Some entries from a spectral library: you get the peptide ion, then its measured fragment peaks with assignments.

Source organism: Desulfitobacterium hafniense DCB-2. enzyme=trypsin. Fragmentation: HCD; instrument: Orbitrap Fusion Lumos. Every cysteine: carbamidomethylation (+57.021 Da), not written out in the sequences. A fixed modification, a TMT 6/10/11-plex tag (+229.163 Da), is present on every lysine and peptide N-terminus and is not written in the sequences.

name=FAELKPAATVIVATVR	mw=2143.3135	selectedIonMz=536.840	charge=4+
#m/e,Relative intensity,Ion
169.098,0.09,internal PA
173.130,0.09,internal TV-CO
175.120,0.19,y1
178.251,0.06,
185.166,0.12,internal VI-CO
201.125,0.06,internal TV
213.161,0.06,internal VI
230.172,0.21,intact tag
240.136,0.05,internal PAA
254.152,0.06,
257.163,0.09,y2-NH3
323.174,0.13,
358.211,0.05,y3-NH3
375.238,0.14,y3
377.242,0.06,b1
446.275,0.58,y4
510.340,0.14,
515.333,0.05,b5-H2O^2
523.837,0.07,
524.338,1.00,b5^2
545.344,0.71,y5
577.323,0.18,b3
594.386,0.09,
608.383,0.26,b7^2
629.904,0.11,
643.902,0.35,b8^2
658.428,0.51,y6
672.414,0.15,
680.429,0.12,
680.930,0.13,
685.421,0.46,b9-H2O^2
690.407,0.06,b4
694.426,0.51,b9^2
729.963,0.10,
734.955,0.09,b10-H2O^2
735.457,0.09,b10-H2O^2 iso1
743.960,0.19,b10^2
744.462,0.20,b10^2 iso1
757.497,0.10,y7
890.541,0.05,
END
Posterior probability: 0.99